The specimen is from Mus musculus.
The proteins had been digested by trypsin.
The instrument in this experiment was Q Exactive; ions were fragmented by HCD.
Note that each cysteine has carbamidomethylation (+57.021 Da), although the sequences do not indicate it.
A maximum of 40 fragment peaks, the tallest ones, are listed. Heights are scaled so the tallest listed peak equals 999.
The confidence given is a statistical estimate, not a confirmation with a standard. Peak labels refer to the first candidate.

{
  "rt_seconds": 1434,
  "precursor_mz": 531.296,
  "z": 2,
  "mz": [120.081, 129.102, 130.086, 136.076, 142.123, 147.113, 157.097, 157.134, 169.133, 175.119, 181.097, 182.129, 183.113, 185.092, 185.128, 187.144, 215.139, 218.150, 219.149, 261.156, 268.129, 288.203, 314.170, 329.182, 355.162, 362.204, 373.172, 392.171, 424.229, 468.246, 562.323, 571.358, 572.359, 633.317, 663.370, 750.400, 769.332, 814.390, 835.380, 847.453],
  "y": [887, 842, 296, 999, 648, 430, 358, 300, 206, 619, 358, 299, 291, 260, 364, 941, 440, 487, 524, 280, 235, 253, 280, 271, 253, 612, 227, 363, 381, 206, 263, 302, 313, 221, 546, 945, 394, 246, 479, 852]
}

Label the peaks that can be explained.
y7	750.400
a2	187.144
y8	847.453
y1-H2O	129.102
y3	362.204
y6	663.370
b2	215.139
y1	147.113
y8(2+)	424.229
y1-NH3	130.086
y2	261.156
internal ITN	329.182
y5	562.323
internal PSTS	373.172

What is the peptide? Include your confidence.
ITPSTSITNK - 99%

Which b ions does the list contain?
b2.

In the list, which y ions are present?
y1, y2, y3, y5, y6, y7 and y8.

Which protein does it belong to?
Prolactin-induced protein (Sva, E9PX96), residues 55 to 64.

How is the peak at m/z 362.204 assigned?
The peak at m/z 362.204 is the ion y3, which here means the last 3 residues (TNK), charge 1+.